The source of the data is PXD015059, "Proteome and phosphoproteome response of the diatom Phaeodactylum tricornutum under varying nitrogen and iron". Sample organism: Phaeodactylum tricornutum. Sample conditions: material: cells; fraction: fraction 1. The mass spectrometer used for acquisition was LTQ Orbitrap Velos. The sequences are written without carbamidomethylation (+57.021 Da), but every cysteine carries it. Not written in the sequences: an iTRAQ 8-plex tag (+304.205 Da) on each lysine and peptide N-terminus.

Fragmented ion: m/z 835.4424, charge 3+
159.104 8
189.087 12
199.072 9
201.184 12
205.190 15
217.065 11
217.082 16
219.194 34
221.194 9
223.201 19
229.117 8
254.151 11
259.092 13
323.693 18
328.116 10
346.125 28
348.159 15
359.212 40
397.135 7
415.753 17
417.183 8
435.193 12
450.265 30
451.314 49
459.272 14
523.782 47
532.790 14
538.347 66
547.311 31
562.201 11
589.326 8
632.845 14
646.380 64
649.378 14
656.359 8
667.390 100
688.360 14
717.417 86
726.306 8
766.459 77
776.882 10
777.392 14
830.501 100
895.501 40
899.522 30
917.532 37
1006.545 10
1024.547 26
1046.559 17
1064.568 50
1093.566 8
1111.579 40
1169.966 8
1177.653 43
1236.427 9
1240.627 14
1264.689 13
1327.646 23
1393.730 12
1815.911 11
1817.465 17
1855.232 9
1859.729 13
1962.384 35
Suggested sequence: NQVALSM[Oxidation]LSESEEVESK [high]
PTMs: oxidation on M7; Precursor error: +4.7 ppm; Bond coverage: 15 of 16; Neutral mass: 2503.305 Da
Peaks accounted for:
  189.087 int. SE-CO
  199.072 int. SE-H2O
  217.082 int. SE
  229.117 int. EV
  259.092 int. EE
  328.116 int. ESE-H2O
  346.125 int. ESE
  348.159 int. LSM[Oxidation]
  435.193 int. SM[Oxidation]LS
  451.314 y1
  538.347 y2
  547.311 b2
  646.380 b3
  649.378 y3-H2O
  667.390 y3
  717.417 b4
  766.459 y4
  830.501 b5
  895.501 y5
  899.522 b6-H2O
  917.532 b6
  1024.547 y6
  1046.559 b7-H2O
  1064.568 b7
  1093.566 y7-H2O
  1111.579 y7
  1177.653 b8
  1240.627 y8
  1264.689 b9
  1327.646 y9
  1393.730 b10